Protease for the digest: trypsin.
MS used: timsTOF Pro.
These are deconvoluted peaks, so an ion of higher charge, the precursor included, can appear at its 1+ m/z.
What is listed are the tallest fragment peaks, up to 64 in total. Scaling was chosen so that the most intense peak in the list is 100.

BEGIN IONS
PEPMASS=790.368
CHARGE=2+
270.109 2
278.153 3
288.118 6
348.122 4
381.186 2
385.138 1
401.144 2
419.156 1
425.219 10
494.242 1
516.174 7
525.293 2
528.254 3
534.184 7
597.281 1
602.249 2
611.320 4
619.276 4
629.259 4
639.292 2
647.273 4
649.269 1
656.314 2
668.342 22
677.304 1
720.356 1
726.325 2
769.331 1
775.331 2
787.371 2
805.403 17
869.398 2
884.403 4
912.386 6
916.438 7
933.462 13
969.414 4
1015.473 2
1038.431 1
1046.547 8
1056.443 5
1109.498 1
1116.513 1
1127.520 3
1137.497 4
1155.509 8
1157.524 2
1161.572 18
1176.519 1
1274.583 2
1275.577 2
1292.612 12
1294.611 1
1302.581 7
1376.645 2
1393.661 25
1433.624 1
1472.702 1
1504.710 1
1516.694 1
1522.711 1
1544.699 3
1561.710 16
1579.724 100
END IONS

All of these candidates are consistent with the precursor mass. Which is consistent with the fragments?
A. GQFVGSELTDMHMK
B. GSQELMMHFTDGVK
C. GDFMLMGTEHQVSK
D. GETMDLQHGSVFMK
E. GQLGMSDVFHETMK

D, namely GETMDLQHGSVFMK. Match counts for b and y ions: 4 for A, 2 for B, 2 for C, 22 for D and 4 for E.

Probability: 0.99
Fragment ions: 270.109: b3-H2O, 278.153: y2, 288.118: b3, 348.122: int(TMD), 381.186: int(HGSV), 401.144: b4-H2O, 419.156: b4, 425.219: y3, 516.174: b5-H2O, 534.184: b5, 611.320: y5, 619.276: a6, 629.259: b6-H2O, 647.273: b6, 668.342: y6, 775.331: b7, 805.403: y7, 912.386: b8, 916.438: y8-NH3, 933.462: y8, 969.414: b9, 1038.431: b10-H2O, 1046.547: y9, 1056.443: b10, 1127.520: a11, 1137.497: b11-H2O, 1155.509: b11, 1161.572: y10, 1274.583: a12, 1275.577: y11-NH3, 1292.612: y11, 1302.581: b12, 1376.645: y12-NH3, 1393.661: y12, 1433.624: b13, 1504.710: y13-H2O, 1522.711: y13, 1579.724: precursor